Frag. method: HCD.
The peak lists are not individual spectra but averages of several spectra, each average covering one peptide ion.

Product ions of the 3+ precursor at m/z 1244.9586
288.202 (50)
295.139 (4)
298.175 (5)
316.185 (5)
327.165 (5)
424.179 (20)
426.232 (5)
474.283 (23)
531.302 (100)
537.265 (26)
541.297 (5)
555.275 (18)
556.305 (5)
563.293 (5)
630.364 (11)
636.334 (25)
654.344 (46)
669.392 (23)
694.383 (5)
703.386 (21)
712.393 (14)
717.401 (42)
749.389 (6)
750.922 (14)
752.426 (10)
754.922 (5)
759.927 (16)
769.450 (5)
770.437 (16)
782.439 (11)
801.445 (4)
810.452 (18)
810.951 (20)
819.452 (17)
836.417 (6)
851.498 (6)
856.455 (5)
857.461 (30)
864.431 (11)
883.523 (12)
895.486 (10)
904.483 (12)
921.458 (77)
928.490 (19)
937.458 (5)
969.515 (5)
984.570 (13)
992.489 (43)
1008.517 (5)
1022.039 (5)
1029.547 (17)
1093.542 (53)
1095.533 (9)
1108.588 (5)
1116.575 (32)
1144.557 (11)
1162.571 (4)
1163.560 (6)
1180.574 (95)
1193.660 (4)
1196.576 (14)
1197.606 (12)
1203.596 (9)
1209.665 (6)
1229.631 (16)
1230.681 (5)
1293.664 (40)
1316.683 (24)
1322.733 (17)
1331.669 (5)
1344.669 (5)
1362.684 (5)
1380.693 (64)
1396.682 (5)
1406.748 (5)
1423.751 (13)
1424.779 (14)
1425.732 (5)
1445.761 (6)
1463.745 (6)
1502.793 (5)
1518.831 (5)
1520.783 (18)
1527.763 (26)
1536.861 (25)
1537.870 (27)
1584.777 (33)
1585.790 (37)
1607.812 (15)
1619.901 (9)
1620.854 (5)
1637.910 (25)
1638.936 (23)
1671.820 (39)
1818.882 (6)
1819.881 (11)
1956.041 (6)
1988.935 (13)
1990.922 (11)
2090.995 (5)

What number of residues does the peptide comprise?
Residues: 35.

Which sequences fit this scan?
ESGPALVKP(+15.99)TQTLTLTC(+57.02)TFSGFSLSTAGM(+15.99)SVGWIR - very high

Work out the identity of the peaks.
y2 = 288.20 | internal TLT-H2O = 298.18 | internal TLT = 316.19 | b5-H2O = 424.18 | y3 = 474.28 | y4 = 531.30 | b6-H2O = 537.27 | b6 = 555.28 | y5 = 630.36 | b7-H2O = 636.33 | b7 = 654.34 | y6 = 717.40 | b8 = 782.44 | y16(2+) = 836.42 | y8-CH4SO = 857.46 | y7 = 864.43 | b9 = 895.49 | y8 = 921.46 | y9-CH4SO = 928.49 | y9 = 992.49 | y10-CH4SO = 1029.55 | y10 = 1093.54 | y11-CH4SO = 1116.58 | y11-H2O = 1162.57 | y11-NH3 = 1163.56 | y11 = 1180.57 | y12 = 1293.66 | y13-CH4SO = 1316.68 | y13-H2O = 1362.68 | y13 = 1380.69 | y14-CH4SO = 1463.75 | y15-CH4SO = 1520.78 | y14 = 1527.76 | y15 = 1584.78 | y15 M+1 = 1585.79 | y16-CH4SO = 1607.81 | y16 = 1671.82 | y17 = 1818.88 | y17 M+1 = 1819.88

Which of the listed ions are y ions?
y2, y3, y4, y5, y6, y7, y8, y9, y10, y11, y12, y13, y14, y15, y16 and y17.

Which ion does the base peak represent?
m/z 531.302 is due to y4, that is, the last 4 residues (GWIR), charge 1+.